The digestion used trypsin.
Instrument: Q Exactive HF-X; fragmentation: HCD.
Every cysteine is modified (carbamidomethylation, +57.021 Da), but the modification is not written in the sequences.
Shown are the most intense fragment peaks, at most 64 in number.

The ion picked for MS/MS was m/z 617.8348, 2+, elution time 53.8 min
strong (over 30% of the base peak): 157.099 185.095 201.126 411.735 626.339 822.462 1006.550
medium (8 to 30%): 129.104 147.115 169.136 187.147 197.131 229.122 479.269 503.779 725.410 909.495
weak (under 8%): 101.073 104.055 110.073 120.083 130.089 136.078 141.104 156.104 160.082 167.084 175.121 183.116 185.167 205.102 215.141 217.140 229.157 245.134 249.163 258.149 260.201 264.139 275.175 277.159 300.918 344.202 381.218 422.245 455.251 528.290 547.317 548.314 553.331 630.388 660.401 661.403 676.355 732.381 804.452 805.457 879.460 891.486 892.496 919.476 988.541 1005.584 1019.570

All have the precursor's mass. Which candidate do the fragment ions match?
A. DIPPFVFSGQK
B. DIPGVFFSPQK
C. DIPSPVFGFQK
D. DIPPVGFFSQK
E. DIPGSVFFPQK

Option C: DIPSPVFGFQK. Matching the b and y ions to the spectrum gives 7 for A, 7 for B, 13 for C, 7 for D and 7 for E.

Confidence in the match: confident
What each peak is: 147.115 is y1 +K, 275.175 is y2 +Q, 422.245 is y3 +F, 479.269 is y4 +G, 626.339 is y5 +F, 725.410 is y6 +V, 822.462 is y7 +P, 411.735 is y7^2, 909.495 is y8 +S, 455.251 is y8^2, 1006.550 is y9 +P, 503.779 is y9^2, 229.122 is b2 +DI, 129.104 is y1-H2O, 130.089 is y1-NH3, 258.149 is y2-NH3, 891.486 is y8-H2O, 988.541 is y9-H2O, 201.126 is a2, 157.099 is PS-CO internal, 167.084 is PS-H2O internal, 169.136 is PV-CO internal, 185.095 is PS internal, 197.131 is PV internal, 344.202 is PVF internal, 381.218 is PSPV internal, 528.290 is PSPVF internal, 676.355 is PVFGFQ internal, 101.073 is Q immonium, 120.083 is F immonium, 892.496 is y8-H2O M+1